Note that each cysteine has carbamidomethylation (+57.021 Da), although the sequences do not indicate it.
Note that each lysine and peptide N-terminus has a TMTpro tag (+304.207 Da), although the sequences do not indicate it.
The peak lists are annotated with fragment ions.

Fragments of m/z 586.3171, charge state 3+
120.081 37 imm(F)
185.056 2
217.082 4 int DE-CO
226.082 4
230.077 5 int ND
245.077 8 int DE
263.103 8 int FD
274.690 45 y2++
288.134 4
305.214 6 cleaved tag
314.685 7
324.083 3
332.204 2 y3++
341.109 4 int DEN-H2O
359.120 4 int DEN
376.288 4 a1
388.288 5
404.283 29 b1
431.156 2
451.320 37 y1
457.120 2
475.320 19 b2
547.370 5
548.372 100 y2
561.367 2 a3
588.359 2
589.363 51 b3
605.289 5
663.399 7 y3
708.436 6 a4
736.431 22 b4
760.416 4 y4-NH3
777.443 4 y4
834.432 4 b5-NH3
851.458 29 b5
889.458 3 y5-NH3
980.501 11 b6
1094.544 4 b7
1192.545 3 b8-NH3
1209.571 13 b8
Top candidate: VANFDENDPK
Estimated confidence: 99%
Formula: C65[13C]14H123N15[15N]4O25; Calculated monoisotopic mass: 1755.9289 Da; Precursor mass error: +0.3 ppm; Cleavages seen: 9 of 9; Taxon: Mus musculus; Termini: one end was not made by the enzyme; Residues whose order the peaks leave open: none

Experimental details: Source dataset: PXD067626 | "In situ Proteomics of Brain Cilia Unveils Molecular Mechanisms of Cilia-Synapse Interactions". Organism of origin: Mus musculus. Protease: trypsin. Spectra were acquired by HCD fragmentation.